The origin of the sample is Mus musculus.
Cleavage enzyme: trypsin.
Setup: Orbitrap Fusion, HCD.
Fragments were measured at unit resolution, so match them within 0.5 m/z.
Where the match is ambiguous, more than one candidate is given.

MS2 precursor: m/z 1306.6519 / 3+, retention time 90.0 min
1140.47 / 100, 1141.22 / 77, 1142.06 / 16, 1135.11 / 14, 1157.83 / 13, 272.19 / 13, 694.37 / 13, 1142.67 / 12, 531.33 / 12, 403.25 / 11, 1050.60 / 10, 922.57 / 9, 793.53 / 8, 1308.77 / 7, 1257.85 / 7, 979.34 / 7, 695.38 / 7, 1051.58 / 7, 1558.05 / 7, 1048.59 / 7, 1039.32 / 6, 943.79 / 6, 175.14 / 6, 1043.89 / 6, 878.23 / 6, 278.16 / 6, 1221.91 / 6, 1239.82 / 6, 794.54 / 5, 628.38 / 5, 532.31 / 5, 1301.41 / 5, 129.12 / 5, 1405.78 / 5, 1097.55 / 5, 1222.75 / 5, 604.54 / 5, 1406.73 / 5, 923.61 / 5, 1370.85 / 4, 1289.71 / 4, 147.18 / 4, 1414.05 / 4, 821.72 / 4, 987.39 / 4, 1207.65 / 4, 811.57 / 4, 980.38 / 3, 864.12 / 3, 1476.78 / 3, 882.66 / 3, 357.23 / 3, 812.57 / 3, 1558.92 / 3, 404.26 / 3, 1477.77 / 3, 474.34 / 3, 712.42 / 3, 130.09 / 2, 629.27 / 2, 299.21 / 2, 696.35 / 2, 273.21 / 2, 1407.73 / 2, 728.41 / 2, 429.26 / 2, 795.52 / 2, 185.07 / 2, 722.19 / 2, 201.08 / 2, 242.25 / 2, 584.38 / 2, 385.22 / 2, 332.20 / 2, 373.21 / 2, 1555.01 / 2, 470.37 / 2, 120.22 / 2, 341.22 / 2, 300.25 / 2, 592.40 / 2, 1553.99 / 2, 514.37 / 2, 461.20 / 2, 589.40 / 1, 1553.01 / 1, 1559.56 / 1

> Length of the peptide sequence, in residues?
Residues: 35.

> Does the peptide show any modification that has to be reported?
None.

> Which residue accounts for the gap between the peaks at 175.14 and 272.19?
A difference of 97.05 is observed; it matches proline (P), residue mass 97.05.

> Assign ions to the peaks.
- y1, 175.14
- b2, 242.25
- y2, 272.19
- b3, 357.23
- y3, 403.25
- y3 M+1, 404.26
- b4, 470.37
- y4, 474.34
- y5, 531.33
- y5 M+1, 532.31
- b5, 584.38
- y6, 694.37
- y6 M+1, 695.38
- b6, 712.42
- b13++, 728.41
- b7, 811.57
- b8, 882.66
- y8, 922.57
- y8 M+1, 923.61
- y9, 1050.60
- y9 M+1, 1051.58
- b21++, 1157.83
- b11, 1239.82
- y11-NH3, 1289.71
- b25++, 1370.85
- y12, 1405.78
- y12 M+1, 1406.73
- y13, 1476.78
- y13 M+1, 1477.77

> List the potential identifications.
LKDINKVAEDLESEGLMAEEVQAVQQQEVYGAMPR
Estimated probability: 99%

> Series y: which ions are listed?
y1, y2, y3, y4, y5, y6, y8, y9, y12 and y13.

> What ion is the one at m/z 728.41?
Ion: b13++. m/z: 728.41. Corresponds to the first 13 residues (LKDINKVAEDLES), charge 2+.

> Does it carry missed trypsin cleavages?
2 altogether: after K2 and K6.